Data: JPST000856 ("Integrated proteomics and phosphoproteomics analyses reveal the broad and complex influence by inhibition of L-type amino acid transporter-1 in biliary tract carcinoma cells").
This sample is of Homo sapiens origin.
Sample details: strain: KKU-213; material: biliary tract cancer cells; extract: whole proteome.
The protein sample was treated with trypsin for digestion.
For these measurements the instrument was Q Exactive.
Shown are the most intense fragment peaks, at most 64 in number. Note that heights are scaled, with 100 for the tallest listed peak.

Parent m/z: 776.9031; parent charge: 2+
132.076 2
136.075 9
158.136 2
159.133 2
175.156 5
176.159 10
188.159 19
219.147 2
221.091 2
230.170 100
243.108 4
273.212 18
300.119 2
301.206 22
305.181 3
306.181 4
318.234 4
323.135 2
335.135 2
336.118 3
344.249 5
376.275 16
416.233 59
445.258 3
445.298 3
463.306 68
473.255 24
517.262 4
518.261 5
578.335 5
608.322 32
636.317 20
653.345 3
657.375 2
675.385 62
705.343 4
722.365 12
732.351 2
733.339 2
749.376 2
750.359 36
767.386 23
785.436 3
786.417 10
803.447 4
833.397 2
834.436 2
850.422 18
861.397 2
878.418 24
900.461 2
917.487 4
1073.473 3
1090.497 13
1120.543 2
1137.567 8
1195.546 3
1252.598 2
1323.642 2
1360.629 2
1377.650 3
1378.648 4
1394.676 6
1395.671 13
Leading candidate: (tmt)-ADGYNQPDSK(tmt), 99%
Modifications: a TMT 6/10/11-plex tag on the N-terminus and a TMT 6/10/11-plex tag on K10
Elemental formula: C61[13C]8H107N15[15N]2O23
Bonds covered: 9 of 9
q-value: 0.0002
Order not fixed by the main ion series: none
Annotated peaks:
y1 376.275
y2 463.306
y3 578.335
y4 675.385
y5 803.447
y6 917.487
y8 1137.567
y9 1252.598
b1 301.206
b2 416.233
b3 473.255
b4 636.317
b5 750.359
b6 878.418
b8 1090.497
y2-H2O 445.298
y4-H2O 657.375
y5-H2O 785.436
y5-NH3 786.417
y6-NH3 900.461
y8-NH3 1120.543
b5-H2O 732.351
b5-NH3 733.339
b6-NH3 861.397
b8-NH3 1073.473
a1 273.212
a3 445.258
a4 608.322
a5 722.365
a6 850.422
internal GY 221.091
internal NQ 243.108
internal PDS 300.119
internal GYN 335.135
internal DGY 336.118
Y immonium 136.075
whole tag 230.170